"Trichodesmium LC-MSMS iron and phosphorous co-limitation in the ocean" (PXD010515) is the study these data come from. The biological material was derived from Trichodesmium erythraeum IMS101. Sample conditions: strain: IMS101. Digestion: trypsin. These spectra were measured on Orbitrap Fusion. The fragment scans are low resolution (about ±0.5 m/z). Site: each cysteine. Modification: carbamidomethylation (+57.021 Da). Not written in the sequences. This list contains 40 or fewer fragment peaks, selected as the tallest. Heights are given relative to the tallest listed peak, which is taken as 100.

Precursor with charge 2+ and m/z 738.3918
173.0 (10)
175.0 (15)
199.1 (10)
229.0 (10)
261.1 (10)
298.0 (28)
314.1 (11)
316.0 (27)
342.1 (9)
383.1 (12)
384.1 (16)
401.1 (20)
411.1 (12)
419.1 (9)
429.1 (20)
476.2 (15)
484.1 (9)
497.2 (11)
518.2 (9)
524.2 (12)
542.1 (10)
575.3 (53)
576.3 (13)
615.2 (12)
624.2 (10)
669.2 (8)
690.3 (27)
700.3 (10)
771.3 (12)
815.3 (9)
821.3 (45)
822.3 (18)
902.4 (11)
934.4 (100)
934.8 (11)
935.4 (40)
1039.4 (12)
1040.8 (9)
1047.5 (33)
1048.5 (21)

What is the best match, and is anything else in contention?
EADLILMDVSLTR
Confidence in the match: 99%
Could also be: -

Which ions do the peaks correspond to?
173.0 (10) a2
175.0 (15) y1
199.1 (10) ?
229.0 (10) ?
261.1 (10) ?
298.0 (28) b3-H2O
314.1 (11) ?
316.0 (27) b3
342.1 (9) ?
383.1 (12) ?
384.1 (16) ?
401.1 (20) a4
411.1 (12) b4-H2O
419.1 (9) ?
429.1 (20) b4
476.2 (15) y4
484.1 (9) ?
497.2 (11) ?
518.2 (9) ?
524.2 (12) b5-H2O
542.1 (10) b5
575.3 (53) y5
576.3 (13) y5 iso1
615.2 (12) ?
624.2 (10) ?
669.2 (8) ?
690.3 (27) y6
700.3 (10) ?
771.3 (12) ?
815.3 (9) ?
821.3 (45) y7
822.3 (18) y7 iso1
902.4 (11) ?
934.4 (100) y8
934.8 (11) ?
935.4 (40) ?
1039.4 (12) ?
1040.8 (9) ?
1047.5 (33) y9
1048.5 (21) y9 iso1

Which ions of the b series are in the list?
b3, b4 and b5.

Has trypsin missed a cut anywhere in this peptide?
No missed sites.

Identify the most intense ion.
m/z 934.4 is labelled y8, which refers to the last 8 residues (LMDVSLTR), charge 1+.